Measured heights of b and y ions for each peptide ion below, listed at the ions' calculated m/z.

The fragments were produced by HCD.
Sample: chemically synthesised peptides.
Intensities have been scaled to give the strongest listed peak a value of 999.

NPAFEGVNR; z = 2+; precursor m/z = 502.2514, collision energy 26
175.119 60 (y1), 212.103 460 (b2), 283.140 280 (b3), 289.162 80 (y2), 361.185 30 (y6++),
388.230 50 (y3), 430.208 80 (b4), 559.251 50 (b5), 574.294 639 (y5), 721.363 999 (y6),
792.400 430 (y7), 889.453 30 (y8)

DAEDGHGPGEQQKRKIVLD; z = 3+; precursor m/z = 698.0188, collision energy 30
134.045 84 (y1), 187.071 507 (b2), 247.129 380 (y2), 316.114 169 (b3), 346.197 42 (y3),
431.141 70 (b4), 488.162 42 (b5), 500.319 28 (y8++), 564.348 127 (y9++), 625.221 352 (b6),
628.870 28 (y10++), 657.380 28 (y11++), 682.243 197 (b7), 705.907 366 (y12++), 734.418 999 (y13++),
743.477 56 (y6), 802.947 267 (y14++), 817.388 84 (b15++), 831.458 338 (y15++), 871.572 28 (y7),
873.930 169 (b16++), 888.971 253 (y16++), 923.464 281 (b17++), 953.492 183 (y17++), 965.360 84 (b10),
999.631 28 (y8)

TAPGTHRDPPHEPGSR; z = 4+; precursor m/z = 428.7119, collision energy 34
173.092 210 (b2), 175.119 100 (y1), 208.616 100 (y4++), 262.151 20 (y2), 319.172 100 (y3),
341.667 150 (y6++), 390.193 260 (y7++), 416.225 999 (y4), 428.214 20 (b5), 428.878 30 (y11+++),
438.720 539 (y8++), 462.560 20 (y12+++), 481.568 70 (y13+++), 513.919 180 (y14+++), 545.268 210 (y5),
642.813 80 (y11++), 682.327 180 (y6), 693.337 30 (y12++), 721.848 100 (y13++), 779.379 80 (y7),
876.432 130 (y8)

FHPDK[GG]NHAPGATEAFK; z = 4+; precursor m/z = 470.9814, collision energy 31
147.113 250 (y1), 285.135 999 (b2), 294.181 170 (y2), 298.158 80 (y5++), 365.218 330 (y3),
410.714 60 (y8++), 494.261 310 (y4), 495.731 20 (b7++), 531.249 80 (b8++), 579.776 50 (b9++),
595.309 170 (y5), 608.286 130 (b10++), 643.805 110 (b11++), 666.346 50 (y6), 694.329 30 (b12++),
723.367 70 (y7), 750.365 40 (y13++), 820.420 120 (y8), 1061.491 40 (b8)